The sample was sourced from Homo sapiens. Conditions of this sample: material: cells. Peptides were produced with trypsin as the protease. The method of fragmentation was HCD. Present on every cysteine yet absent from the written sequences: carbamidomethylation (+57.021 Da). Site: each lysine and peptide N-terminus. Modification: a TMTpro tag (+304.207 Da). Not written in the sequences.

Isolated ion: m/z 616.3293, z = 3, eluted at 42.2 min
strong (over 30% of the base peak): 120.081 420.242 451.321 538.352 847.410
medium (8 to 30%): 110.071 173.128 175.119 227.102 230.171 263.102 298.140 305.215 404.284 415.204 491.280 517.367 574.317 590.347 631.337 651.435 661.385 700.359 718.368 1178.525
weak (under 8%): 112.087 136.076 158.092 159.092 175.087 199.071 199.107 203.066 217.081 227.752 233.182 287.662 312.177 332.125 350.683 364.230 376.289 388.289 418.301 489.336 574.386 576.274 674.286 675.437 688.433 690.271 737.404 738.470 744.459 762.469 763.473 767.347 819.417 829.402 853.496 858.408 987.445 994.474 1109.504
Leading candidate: DPGGSEFDSISK
Certainty: 0.99
Mods: only the fixed ones
Theoretical neutral mass: 1845.9606 Da
Precursor mass error: +3.0 ppm
Cleavages seen: 10 of 11
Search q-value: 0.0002
Protein match: Protein ILRUN (ILRUN, Q9H6K1)
Protein positions: 229-240
Precursor neutral mass: 1845.966 Da
Order taken from the database: P2-G3
Annotation:
451.32 y1 +K
538.35 y2 +S
651.44 y3 +I
738.47 y4 +S
853.50 y5 +D
420.24 b1 +D
574.32 b3 +PG
631.34 b4 +G
718.37 b5 +S
847.41 b6 +E
994.47 b7 +F
1109.50 b8 +D
700.36 b5-H2O
829.40 b6-H2O
1178.53 b9-H2O
819.42 a6
199.07 int(SE-H2O)
203.07 int(DS)
217.08 int(SE)
263.10 int(FD)
120.08 immonium F
305.22 whole tag